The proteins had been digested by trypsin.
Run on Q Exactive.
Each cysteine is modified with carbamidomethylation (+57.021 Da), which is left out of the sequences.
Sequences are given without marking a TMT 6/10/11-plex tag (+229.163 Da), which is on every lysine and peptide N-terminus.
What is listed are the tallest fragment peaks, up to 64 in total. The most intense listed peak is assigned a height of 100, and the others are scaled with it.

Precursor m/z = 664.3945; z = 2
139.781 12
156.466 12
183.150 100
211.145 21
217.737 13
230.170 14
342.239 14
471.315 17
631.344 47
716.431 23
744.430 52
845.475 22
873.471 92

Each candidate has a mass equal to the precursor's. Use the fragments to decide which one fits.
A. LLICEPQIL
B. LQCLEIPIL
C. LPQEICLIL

Answer: B

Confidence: secure, 99%
Assigned peaks: 342.24 -> y3 | 471.32 -> b2 | 631.34 -> b3 | 744.43 -> b4 | 873.47 -> b5 | 716.43 -> a4 | 845.48 -> a5 | 183.15 -> int IP-CO | 211.15 -> int IP | 230.17 -> cleaved tag